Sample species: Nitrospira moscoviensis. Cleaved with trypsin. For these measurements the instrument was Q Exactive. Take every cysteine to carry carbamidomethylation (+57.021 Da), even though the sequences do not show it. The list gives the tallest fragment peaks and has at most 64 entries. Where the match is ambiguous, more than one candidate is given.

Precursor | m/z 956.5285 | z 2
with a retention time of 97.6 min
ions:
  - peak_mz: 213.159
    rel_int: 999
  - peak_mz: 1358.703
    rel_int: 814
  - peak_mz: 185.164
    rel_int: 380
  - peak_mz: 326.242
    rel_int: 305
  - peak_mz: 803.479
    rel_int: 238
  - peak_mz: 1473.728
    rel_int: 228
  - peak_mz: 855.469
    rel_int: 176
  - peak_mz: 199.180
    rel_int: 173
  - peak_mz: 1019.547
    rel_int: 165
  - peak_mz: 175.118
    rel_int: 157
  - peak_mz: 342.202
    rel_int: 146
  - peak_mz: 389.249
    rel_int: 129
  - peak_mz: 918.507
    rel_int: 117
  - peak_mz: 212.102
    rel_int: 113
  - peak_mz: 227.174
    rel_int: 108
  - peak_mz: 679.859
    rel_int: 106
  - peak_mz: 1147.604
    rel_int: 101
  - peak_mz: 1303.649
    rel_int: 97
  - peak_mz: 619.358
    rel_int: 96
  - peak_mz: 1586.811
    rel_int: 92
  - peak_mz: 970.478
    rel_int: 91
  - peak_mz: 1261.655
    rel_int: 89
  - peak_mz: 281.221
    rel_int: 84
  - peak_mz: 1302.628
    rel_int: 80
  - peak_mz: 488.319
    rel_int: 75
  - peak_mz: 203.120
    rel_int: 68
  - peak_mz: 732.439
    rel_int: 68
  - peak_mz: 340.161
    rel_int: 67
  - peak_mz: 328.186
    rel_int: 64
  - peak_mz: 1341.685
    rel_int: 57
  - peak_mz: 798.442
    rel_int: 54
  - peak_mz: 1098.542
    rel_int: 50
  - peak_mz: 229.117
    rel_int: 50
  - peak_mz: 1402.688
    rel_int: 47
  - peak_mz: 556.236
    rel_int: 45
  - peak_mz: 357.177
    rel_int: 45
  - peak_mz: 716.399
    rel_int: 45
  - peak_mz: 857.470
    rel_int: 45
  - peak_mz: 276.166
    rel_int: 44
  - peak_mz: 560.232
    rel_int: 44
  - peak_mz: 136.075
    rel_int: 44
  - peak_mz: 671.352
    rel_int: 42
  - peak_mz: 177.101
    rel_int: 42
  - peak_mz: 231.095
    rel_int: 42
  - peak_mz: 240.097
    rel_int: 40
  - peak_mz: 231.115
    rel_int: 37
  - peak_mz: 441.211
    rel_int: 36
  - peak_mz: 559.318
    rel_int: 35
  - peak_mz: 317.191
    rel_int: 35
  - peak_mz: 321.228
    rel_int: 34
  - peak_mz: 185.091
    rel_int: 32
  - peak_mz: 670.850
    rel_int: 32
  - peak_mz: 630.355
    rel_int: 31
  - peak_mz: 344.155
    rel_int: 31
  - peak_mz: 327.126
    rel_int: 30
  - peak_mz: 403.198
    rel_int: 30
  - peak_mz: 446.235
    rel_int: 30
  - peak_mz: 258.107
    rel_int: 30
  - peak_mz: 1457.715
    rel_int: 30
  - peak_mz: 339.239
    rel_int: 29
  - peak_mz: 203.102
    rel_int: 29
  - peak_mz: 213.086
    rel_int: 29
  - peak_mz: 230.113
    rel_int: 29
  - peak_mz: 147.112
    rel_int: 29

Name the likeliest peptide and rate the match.
VLIIDPNQTDALMVLTR
Confidence in the match: 0.99

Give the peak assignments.
y1: 175.118
DP-CO internal: 185.091
a2: 185.164
LI-CO internal: 199.180
MV-CO internal: 203.120
PN internal: 212.102
DP internal: 213.086
b2: 213.159
LI internal: 227.174
ID internal: 229.117
QT internal: 230.113
MV internal: 231.115
y2: 276.166
b3: 326.242
DPN internal: 327.126
PNQ internal: 340.161
IID internal: 342.202
NQT internal: 344.155
y3: 389.249
y4: 488.319
PNQTD internal: 556.236
y5: 619.358
y12-H2O++: 670.850
y12-H2O++ iso1: 671.352
y12++: 679.859
y6: 732.439
y7: 803.479
y8: 918.507
y9: 1019.547
y10: 1147.604
y11: 1261.655
y12-NH3: 1341.685
y12: 1358.703
y13: 1473.728
y14: 1586.811

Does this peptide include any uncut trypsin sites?
Missed sites: 0.